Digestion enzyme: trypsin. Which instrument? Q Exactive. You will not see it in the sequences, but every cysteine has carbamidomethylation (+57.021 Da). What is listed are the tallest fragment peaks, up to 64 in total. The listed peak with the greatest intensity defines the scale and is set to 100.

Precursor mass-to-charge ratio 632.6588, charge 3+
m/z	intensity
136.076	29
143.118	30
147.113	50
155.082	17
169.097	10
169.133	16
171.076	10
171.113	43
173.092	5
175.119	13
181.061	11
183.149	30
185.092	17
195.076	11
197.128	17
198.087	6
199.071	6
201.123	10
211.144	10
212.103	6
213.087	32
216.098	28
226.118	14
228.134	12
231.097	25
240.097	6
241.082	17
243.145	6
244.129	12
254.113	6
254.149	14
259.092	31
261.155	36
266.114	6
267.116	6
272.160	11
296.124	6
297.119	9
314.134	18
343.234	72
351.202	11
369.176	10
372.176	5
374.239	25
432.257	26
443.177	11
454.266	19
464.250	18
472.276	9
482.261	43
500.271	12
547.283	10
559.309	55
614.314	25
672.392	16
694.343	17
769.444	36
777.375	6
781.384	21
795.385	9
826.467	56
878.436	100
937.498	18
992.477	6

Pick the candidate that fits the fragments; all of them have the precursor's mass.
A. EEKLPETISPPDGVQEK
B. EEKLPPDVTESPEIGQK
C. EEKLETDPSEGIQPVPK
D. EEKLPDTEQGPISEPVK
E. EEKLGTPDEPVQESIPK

D.

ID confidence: 99%
Peak assignments: y3 = 343.23, y8 = 826.47, y5 = 559.31, y1 = 147.11, b4-H2O = 482.26, y7 = 769.44, int(PD) = 213.09, b2 = 259.09, int(LP-CO) = 183.15, a2 = 231.10, y4-H2O = 454.27, int(PDT) = 314.13, y9-NH3 = 937.50, int(PV) = 197.13, b2-H2O = 241.08, b3-H2O++ = 185.09, b6-H2O = 694.34, int(GP) = 155.08, int(PV-CO) = 169.13, y6 = 672.39, b4 = 500.27, int(PDTE) = 443.18, b3-H2O = 369.18, int(IS) = 201.12, int(LP) = 211.14, y4 = 472.28, b7-H2O = 795.39, b14++ = 777.38, int(PDT-H2O) = 296.12